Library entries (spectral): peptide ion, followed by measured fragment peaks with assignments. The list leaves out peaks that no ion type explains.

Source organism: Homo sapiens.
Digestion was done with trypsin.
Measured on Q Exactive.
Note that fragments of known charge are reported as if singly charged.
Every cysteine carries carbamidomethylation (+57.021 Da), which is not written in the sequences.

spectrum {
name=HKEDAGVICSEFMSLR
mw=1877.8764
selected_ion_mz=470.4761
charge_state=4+
#m/z  RelativeIntensity  label
133.043  27  imm C(cam)
158.092  10  y1-17
173.128  9  int. SL-28
175.119  38  y1
183.113  17  int. SL-18
199.072  10  int. SE-18
201.123  10  int. SL
217.081  11  int. SE
228.134  3  int. AGV
251.122  11  int. FM-28
271.176  10  y2-17
274.123  5  int. IC
279.115  2  int. FM
288.203  3  y2
358.209  10  y3-17
375.234  74  y3
425.725  10  b8^2
506.275  88  y4
510.232  5  b4
638.288  15  b6
653.343  100  y5
709.362  48  a7
719.345  7  b7-18
737.358  92  b7
764.377  6  y6-18
782.385  10  y6
822.449  25  a8
850.434  22  b8
869.420  14  y7
1878.893  20  p
}
P(correct): 0.99

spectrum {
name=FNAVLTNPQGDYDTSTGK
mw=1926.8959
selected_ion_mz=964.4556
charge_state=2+
#m/z  RelativeIntensity  label
171.112  3  int. AV
186.087  3  int. NA
197.128  1  int. LT-18
204.134  7  y2
213.160  1  int. VL
215.139  2  int. LT
226.119  4  int. PQ
234.124  3  a2
245.091  3  b2-17
262.118  50  b2
284.196  2  int. AVL
285.155  12  int. NAV
305.183  6  y3
315.146  2  b3-18
333.155  76  b3
392.212  7  y4
398.167  6  int. PQGD
398.237  5  int. NAVL
404.228  11  a4
415.194  6  b4-17
432.223  15  b4
493.261  15  y5
545.309  3  b5
608.289  8  y6
628.345  3  b6-18
629.322  1  b6-17
646.352  2  b6
676.256  10  int. PQGDYD
742.381  2  b7-18
771.350  12  y7
886.378  4  y8
943.401  21  y9
1054.430  4  y10-17
1071.460  2  y10
1150.507  10  y11-18
1168.510  100  y11
1265.535  3  y12-17
1282.551  20  y12
1365.589  2  y13-18
1383.602  28  y13
1479.668  3  y14-17
1496.685  22  y14
}
P(correct): 0.99